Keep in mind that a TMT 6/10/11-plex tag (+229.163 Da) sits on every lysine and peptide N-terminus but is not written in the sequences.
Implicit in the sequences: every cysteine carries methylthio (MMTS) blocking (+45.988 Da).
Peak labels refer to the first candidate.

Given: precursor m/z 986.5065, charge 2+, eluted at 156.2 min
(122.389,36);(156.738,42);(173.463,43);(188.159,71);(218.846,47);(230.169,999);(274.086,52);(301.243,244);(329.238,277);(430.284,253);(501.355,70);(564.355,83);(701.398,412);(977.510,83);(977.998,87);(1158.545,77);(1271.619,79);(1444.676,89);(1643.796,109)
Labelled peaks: {"230.169": "cleaved tag", "301.243": "a1", "329.238": "b1", "430.284": "b2", "501.355": "a3", "564.355": "y3", "701.398": "b5", "977.510": "precursor-18^2", "977.998": "precursor-17^2", "1158.545": "y9", "1271.619": "y10", "1643.796": "y14"}
Suggested sequence: VTVGDITCTGEGTSK (high, 90%)
Elemental formula: C76[13C]8H144N18[15N]2O29S2 | Theoretical neutral mass: 1971.0059 Da | Error: -3.8 ppm | Intensity explained: 88% | Cleavages seen: 5 of 14 | Precursor neutral mass: 1970.998 Da

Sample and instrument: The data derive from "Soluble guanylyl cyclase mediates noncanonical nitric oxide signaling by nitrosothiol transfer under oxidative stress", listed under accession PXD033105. Species listed for the study: Mus musculus and Rattus norvegicus. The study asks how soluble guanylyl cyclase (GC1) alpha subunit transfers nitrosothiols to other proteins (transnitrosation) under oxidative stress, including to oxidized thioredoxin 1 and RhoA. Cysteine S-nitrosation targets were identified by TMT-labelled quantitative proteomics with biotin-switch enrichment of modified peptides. Digestion protease: trypsin. What were the spectra measured on? Q Exactive HF.